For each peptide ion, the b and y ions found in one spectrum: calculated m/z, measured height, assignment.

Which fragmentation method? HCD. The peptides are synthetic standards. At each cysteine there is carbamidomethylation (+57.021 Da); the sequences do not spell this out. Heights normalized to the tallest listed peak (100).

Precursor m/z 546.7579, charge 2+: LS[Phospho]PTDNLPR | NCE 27
(175.119 5) y1; (272.172 30) y2; (281.090 41) b2; (385.256 9) y3; (406.717 100) y7++;
(490.216 2) y8++; (499.299 29) y4; (614.326 35) y5; (715.373 56) y6; (812.426 97) y7;
(918.397 1) b8; (979.424 4) y8

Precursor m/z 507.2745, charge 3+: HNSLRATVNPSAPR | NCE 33
(175.119 5) y1; (252.109 15) b2; (264.150 11) y5++; (272.172 3) y2; (304.667 2) b5++;
(343.209 3) y3; (390.709 8) b7++; (430.241 8) y4; (440.243 5) b8++; (497.265 17) b9++;
(527.294 29) y5; (534.799 1) y10++; (545.791 1) b10++; (589.307 2) b11++; (591.341 3) y11++;
(634.857 43) y12++; (641.337 9) y6; (691.879 100) y13++; (740.405 2) y7; (780.411 2) b7;
(841.453 2) y8; (879.480 2) b8; (912.490 3) y9; (993.522 3) b9

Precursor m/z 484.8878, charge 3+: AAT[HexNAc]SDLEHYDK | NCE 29
(143.081 72) b2; (147.113 32) y1; (262.140 26) y2; (402.698 13) y6++; (425.203 35) y3;
(460.211 14) y7++; (503.727 38) y8++; (562.262 90) y4; (691.305 33) y5; (804.389 46) y6;
(919.416 62) y7; (1006.448 100) y8

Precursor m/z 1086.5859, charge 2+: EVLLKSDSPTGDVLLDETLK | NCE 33
(147.113 12) y1; (229.118 69) b2; (260.197 10) y2; (342.202 100) b3; (361.245 19) y3;
(455.286 16) b4; (490.287 22) y4; (605.314 28) y5; (621.814 3) b12++; (670.413 10) b6;
(671.348 3) b13++; (718.398 22) y6; (785.440 14) b7; (831.482 17) y7; (859.446 41) y16++;
(872.472 12) b8; (915.988 19) y17++; (930.551 17) y8; (972.530 17) y18++; (1045.578 3) y9;
(1102.599 9) y10; (1242.621 3) b12; (1300.699 43) y12; (1341.690 5) b13; (1387.731 31) y13;
(1454.774 3) b14; (1502.758 12) y14; (1589.791 43) y15; (1717.885 9) y16

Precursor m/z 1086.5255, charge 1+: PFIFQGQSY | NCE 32
(182.081 3) y1; (245.128 100) b2; (269.113 8) y2; (358.213 73) b3; (454.193 4) y4;
(505.281 22) b4; (582.252 8) y5; (633.340 21) b5; (690.361 7) b6; (729.320 9) y6;
(818.420 9) b7; (905.452 5) b8

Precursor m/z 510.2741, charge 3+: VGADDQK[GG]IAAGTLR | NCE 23
(157.097 8) b2; (175.119 2) y1; (228.134 4) b3; (259.158 2) y5++; (288.203 2) y2;
(294.677 6) y6++; (343.161 5) b4; (351.219 3) y7++; (389.251 4) y3; (414.696 13) b7++;
(446.272 46) y4; (458.188 5) b5; (471.238 13) b8++; (472.288 4) y8++; (506.757 19) b9++;
(517.309 71) y5; (536.317 3) y9++; (542.275 8) b10++; (586.247 9) b6; (588.346 100) y6;
(593.831 4) y10++; (651.344 6) y11++; (677.852 1) b13++; (686.863 20) y12++; (701.430 19) y7;
(715.373 65) y13++; (828.385 27) b7; (941.469 8) b8; (943.568 2) y8; (1012.506 2) b9

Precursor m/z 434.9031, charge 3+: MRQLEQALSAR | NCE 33
(175.119 35) y1; (208.607 7) b3++; (223.640 4) y4++; (246.156 13) y2; (265.149 3) b4++;
(288.149 19) b2; (329.671 11) b5++; (333.188 100) y3; (393.700 5) b6++; (416.207 48) b3;
(446.272 87) y4; (485.761 4) b8++; (517.309 82) y5; (529.292 54) b4; (586.331 6) y10++;
(645.368 34) y6; (658.334 66) b5; (774.410 4) y7; (786.393 23) b6; (857.430 14) b7;
(970.514 2) b8

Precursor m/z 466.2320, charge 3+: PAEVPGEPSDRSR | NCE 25
(169.097 14) b2; (209.630 3) y3++; (298.140 20) b3; (359.186 16) y6++; (397.208 13) b4;
(418.252 2) y3; (452.218 3) y8++; (500.744 100) y9++; (550.278 22) y10++; (551.282 3) b6;
(614.799 50) y11++; (650.318 47) y12++; (680.325 2) b7

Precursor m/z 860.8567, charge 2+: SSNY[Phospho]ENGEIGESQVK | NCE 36
(147.113 21) y1; (175.071 5) b2; (246.181 21) y2; (289.114 11) b3; (374.240 8) y3;
(461.272 59) y4; (532.144 40) b4; (590.314 12) y5; (647.336 100) y6; (661.187 5) b5;
(760.420 57) y7; (889.463 17) y8; (946.484 47) y9; (1060.527 33) y10; (1189.570 22) y11;
(1432.599 4) y12

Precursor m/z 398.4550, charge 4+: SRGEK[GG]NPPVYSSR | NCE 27
(175.119 7) y1; (244.140 2) b2; (256.627 11) y4++; (262.151 11) y2; (262.800 2) b6+++;
(295.151 11) b7+++; (327.502 2) b8+++; (336.675 7) b5++; (349.183 64) y3; (354.687 5) y6++;
(393.696 41) b6++; (403.214 12) y7++; (430.204 5) b4; (442.223 53) b7++; (490.749 34) b8++;
(512.246 100) y4; (540.283 35) b9++; (611.315 12) y5; (621.815 2) b10++; (672.342 7) b5;
(708.367 10) y6; (786.385 16) b6

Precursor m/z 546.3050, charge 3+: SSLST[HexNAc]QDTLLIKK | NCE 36
(147.113 70) y1; (175.071 57) b2; (275.208 100) y2; (288.155 31) b3; (375.187 9) b4;
(388.292 49) y3; (479.800 10) y8++; (501.376 35) y4; (715.508 30) y6; (830.535 62) y7;
(958.593 57) y8

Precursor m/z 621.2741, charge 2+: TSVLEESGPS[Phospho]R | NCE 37
(175.119 65) y1; (189.087 100) b2; (288.155 62) b3; (401.239 15) b4; (496.192 14) y4;
(583.224 22) y5; (712.266 13) y6; (841.309 20) y7; (954.393 14) y8